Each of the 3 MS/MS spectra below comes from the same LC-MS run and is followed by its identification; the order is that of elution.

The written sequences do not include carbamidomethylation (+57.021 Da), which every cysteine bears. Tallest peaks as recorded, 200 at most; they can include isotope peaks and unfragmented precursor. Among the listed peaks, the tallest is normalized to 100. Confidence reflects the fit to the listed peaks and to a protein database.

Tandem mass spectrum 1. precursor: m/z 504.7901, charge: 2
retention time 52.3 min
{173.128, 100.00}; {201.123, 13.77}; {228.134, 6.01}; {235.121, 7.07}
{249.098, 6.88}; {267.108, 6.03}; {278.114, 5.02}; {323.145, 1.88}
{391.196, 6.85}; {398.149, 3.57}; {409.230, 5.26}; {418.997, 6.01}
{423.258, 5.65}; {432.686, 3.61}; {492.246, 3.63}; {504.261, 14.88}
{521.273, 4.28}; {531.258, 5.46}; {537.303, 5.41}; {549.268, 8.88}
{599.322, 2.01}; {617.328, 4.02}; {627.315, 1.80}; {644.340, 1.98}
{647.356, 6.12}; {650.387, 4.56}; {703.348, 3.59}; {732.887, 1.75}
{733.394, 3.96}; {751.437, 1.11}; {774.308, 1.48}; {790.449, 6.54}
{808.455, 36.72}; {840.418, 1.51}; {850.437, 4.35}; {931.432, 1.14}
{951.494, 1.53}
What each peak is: 173.128: a2, 201.123: b2, 228.134: int LN, 278.114: int NY, 391.196: int LNY, 423.258: y3, 492.246: int TLNY, 537.303: y4, 650.387: y5, 751.437: y6, 790.449: y7-H2O, 808.455: y7
First choice: TVGTLNYIK
Confidence: confident
Could also be: none

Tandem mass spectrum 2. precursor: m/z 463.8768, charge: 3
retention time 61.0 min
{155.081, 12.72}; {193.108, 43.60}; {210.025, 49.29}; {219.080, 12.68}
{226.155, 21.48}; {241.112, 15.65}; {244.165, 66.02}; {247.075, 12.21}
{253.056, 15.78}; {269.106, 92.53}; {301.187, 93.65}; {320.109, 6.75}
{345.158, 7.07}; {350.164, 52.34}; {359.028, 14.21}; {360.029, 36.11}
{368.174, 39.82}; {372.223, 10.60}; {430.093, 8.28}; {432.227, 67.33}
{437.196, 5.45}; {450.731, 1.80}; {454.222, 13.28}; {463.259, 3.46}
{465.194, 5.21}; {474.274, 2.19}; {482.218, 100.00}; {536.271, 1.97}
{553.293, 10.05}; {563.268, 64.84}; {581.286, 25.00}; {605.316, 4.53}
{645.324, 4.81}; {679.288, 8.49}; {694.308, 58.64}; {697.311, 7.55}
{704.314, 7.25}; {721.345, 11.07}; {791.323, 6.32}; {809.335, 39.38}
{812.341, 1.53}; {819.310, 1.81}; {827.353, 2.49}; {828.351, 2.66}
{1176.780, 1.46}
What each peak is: 155.081: int GP, 219.080: int DM-CO, 226.155: y2-H2O, 241.112: a2, 244.165: y2, 247.075: int DM, 269.106: b2, 301.187: y3, 320.109: int MMG, 345.158: int MVN, 350.164: b3-H2O, 368.174: b3, 432.227: y4, 454.222: a4, 482.218: b4, 553.293: a5, 563.268: y5, 581.286: b5, 679.288: b6-NH3, 694.308: y6, 791.323: y7-H2O, 809.335: y7, 827.353: b7, 828.351: b7 isotope
First choice: HMVNVDMMMGPK
Confidence: confident
Could also be: none

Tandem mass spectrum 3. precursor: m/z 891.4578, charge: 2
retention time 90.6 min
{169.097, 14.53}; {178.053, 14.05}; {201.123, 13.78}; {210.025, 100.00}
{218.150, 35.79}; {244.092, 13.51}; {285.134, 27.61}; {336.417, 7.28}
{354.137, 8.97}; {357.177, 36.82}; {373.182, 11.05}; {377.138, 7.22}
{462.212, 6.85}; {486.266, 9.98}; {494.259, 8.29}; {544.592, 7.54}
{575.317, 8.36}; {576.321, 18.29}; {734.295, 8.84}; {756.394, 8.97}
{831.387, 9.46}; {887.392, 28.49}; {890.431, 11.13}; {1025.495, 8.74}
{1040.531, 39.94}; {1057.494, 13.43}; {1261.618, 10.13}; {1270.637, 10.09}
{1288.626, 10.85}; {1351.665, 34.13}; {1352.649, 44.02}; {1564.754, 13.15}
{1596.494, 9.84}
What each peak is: 201.123: y2-NH3, 218.150: y2, 373.182: b3, 486.266: b4, 494.259: y4, 1040.531: b9, 1270.637: b11-H2O, 1564.754: b13
First choice: SERIPQLTDFTFEAK
Confidence: probable
Could also be: none

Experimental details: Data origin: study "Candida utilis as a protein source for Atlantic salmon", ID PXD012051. Organism(s): Salmo salar. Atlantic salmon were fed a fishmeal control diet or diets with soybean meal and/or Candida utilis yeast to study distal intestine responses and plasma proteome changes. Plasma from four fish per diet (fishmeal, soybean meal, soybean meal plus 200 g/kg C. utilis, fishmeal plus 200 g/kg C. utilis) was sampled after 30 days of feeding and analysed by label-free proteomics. The sample: material: blood plasma. For digestion, trypsin was used. The mass spectrometer used for acquisition was Q Exactive.